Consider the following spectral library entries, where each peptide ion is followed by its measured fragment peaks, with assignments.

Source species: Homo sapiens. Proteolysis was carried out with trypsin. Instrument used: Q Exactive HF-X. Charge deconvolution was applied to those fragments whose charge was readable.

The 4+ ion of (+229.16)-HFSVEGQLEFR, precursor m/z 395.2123
248.18 100.00
110.07 85.50 = imm(H)
322.19 69.87 = y2
175.12 48.27 = y1
120.08 47.49 = imm(F)
903.49 40.75
451.23 32.25 = y3
886.46 28.74 = b6
272.17 27.73
672.40 27.71 = a4
433.22 26.73 = y3-18
230.17 26.25 = whole tag
285.14 23.05
700.40 22.67 = b4
158.09 21.63 = y1-17
829.44 21.15 = b5
601.33 18.38 = b3
257.14 15.82
1014.52 15.03 = b7
564.31 14.53 = y4
801.45 12.77 = a5
102.05 12.55 = imm(E)
858.47 12.45 = a6
305.16 12.16 = y2-17
367.23 11.80 = b1
376.28 10.65
766.43 9.96
214.61 9.94
473.33 9.64
231.11 9.57
170.12 9.04
986.52 8.75 = a7
197.13 7.85
190.10 7.55
116.07 6.94
749.41 6.76
249.12 6.17
136.08 5.94
434.73 5.35 = b6-18^2
289.21 5.09
619.36 5.05
735.41 4.70
112.09 4.61 = imm(R-17)
1082.58 4.51
692.38 4.30
420.73 4.08
997.50 3.98 = b7-17
514.30 3.85 = b2
484.25 3.77
1056.58 3.76
285.88 3.39
877.46 3.30
246.17 3.29
479.26 3.28
212.12 3.25
388.28 3.20
101.07 3.19 = imm(Q)
535.34 3.10
392.22 3.01
303.22 2.70
115.09 2.68
464.27 2.66
138.07 2.63
416.27 2.47
Match probability: 99%

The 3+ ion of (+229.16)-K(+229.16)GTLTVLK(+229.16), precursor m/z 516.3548
1389.93 100.00
230.17 63.87 = whole tag
248.18 62.11
110.07 47.65
376.28 46.26 = y1
959.63 33.27 = b5
217.08 27.71
425.26 27.32
175.12 23.39
245.08 23.04
489.36 20.41 = y2
513.33 18.52
136.08 18.36
360.10 17.77
745.50 17.29 = b3
830.59 16.80 = a4
120.08 16.66
1058.70 16.62 = b6
858.58 15.95 = b4
787.43 14.29
1135.72 14.15
1031.54 12.44
772.44 12.38
717.50 12.21 = a3
214.12 11.94
672.40 11.69
288.20 11.46
689.48 10.71 = y4
181.06 10.69
1233.79 9.79
525.33 9.36
588.43 8.61 = y3
524.33 8.43
931.63 8.40 = a5
941.62 7.97 = b5-18
1171.79 7.64 = b7
1371.91 7.19
873.42 6.51
1345.91 6.29
431.24 6.13
199.07 6.03
1230.80 6.03
408.24 6.01
188.16 5.99
102.05 5.96
1317.89 5.65
159.09 5.59
915.60 5.03
688.34 4.97
1232.79 4.78
313.19 4.77
544.33 4.70
251.15 4.51
587.43 4.44 = b1
176.16 4.20
577.36 4.09
367.23 4.08
255.15 4.03
235.11 4.02
490.32 3.92
978.60 3.91
213.13 3.80
342.09 3.77
537.33 3.75
Match probability: 99%

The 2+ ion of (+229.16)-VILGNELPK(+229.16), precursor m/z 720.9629
230.17 100.00 = whole tag
473.33 74.41 = y2
1440.92 52.88 = prec
329.24 45.29 = b1
442.32 31.27 = b2
376.28 29.76 = y1
855.52 27.73 = b6
301.24 26.03 = a1
248.18 23.61
1283.79 20.52
110.07 18.13
120.08 14.89
555.41 13.06 = b3
968.60 12.61 = b7
886.52 12.07 = y6
717.41 10.30
586.41 9.70 = y3
175.12 8.66
726.47 8.17 = b5
999.61 7.64 = y7
1112.69 7.40 = y8
604.33 7.33
1286.63 7.32
827.52 6.66 = a6
136.08 6.50
612.43 6.35 = b4
188.16 5.82
414.33 5.69 = a2
620.33 5.66
570.36 5.64
699.40 4.86
830.50 4.84
175.16 4.62
101.07 4.34
959.54 4.01
1423.90 3.60
1220.66 3.52
102.06 3.40 = imm(E)
317.20 3.27
301.11 3.18 = int(GNE)
940.60 3.16 = a7
173.15 3.01
513.33 3.01
343.25 2.91
229.17 2.87
715.46 2.85 = y4
414.20 2.83 = int(LGNE)
186.15 2.67
458.26 2.63
133.04 2.47
1550.82 2.45
582.36 2.44
829.50 2.34 = y5
313.24 2.31
468.28 2.28
155.08 2.26
214.64 2.25
344.21 2.20
698.48 2.17 = a5
614.34 2.12
1266.77 2.11
416.25 2.06
586.32 2.04
158.09 2.02
Match probability: 99%

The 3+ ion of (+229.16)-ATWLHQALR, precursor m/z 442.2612
110.07 100.00 = imm(H)
402.26 63.96 = b2
624.36 56.98 = y5
588.34 51.86 = b3
487.30 48.88 = y4
560.34 41.65 = a3
175.12 33.18 = y1
159.09 29.96 = imm(W)
701.42 25.29 = b4
359.24 23.43 = y3
230.17 21.36 = whole tag
301.21 17.92 = b1
248.18 12.92
470.27 12.83 = y4-17
589.32 12.01
266.13 10.54 = int(HQ)
376.28 9.58
158.09 9.53 = y1-17
271.18 8.55 = y2-17
673.42 8.11 = a4
374.26 7.92 = a2
288.20 7.29 = y2
570.32 7.24 = b3-18
737.44 7.24 = y6
384.24 7.15 = b2-18
358.23 7.10
958.61 7.06
469.29 6.99 = y4-18
450.77 6.49
155.09 6.38
459.28 6.32
544.31 6.05
838.48 6.00 = b5
156.08 5.28
499.31 5.13
120.08 5.13
251.15 5.07 = int(LH)
1164.74 4.64
516.31 4.57
572.36 4.53
273.21 4.52 = a1
343.25 4.45
249.10 4.25
607.33 4.12 = y5-17
157.13 3.84 = int(AL-28)
337.16 3.75 = int(HQA)
200.10 3.72 = int(QA)
602.30 3.54
329.24 3.49
182.09 3.49
966.54 3.36 = b6
112.09 3.20 = imm(R-17)
187.09 3.08
544.37 3.00
452.26 2.97
574.30 2.94
319.15 2.91
855.50 2.90
810.49 2.87 = a5
1141.65 2.81
166.06 2.75
473.26 2.70
185.13 2.69 = int(AL)
1326.92 2.67
Match probability: 99%

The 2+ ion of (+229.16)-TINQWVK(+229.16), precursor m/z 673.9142
230.17 100.00 = whole tag
1346.82 66.72 = prec
376.28 46.35 = y1
331.22 30.22 = b1
1189.70 24.16
475.34 18.41 = y2
248.18 17.59
686.40 15.54 = b4
661.42 12.28 = y3
175.12 12.02
444.30 11.78 = b2
303.22 11.59 = a1
558.35 10.58 = b3
1345.74 10.45
188.16 9.91
287.19 9.71
1329.79 9.54
872.48 9.37 = b5
1192.70 9.13
175.16 8.66
549.29 8.59
903.53 7.99 = y5
474.30 7.91
1844.08 7.67
1190.58 7.07
120.08 6.76
1192.59 6.55
110.07 6.36
173.15 6.36
844.49 6.29 = a5
416.31 6.22 = a2
971.55 6.07 = b6
658.41 5.98 = a4
1818.10 5.02
159.09 4.79 = imm(W)
575.37 4.56
678.33 4.50
1016.61 4.47 = y6
186.15 4.40
1117.66 3.79
243.11 3.69
559.33 3.69
1171.68 3.65
789.48 3.52 = y4
873.45 3.48
229.17 3.32
507.32 3.10
1230.71 3.06
104.05 3.05
101.07 2.98 = imm(Q)
799.42 2.95
718.44 2.89
702.41 2.85
313.21 2.78
645.34 2.73
841.39 2.65
158.13 2.57
657.38 2.55
136.08 2.49
386.26 2.47
343.25 2.35
670.38 2.32
545.28 2.30
429.19 2.29 = int(NQW)
Match probability: 99%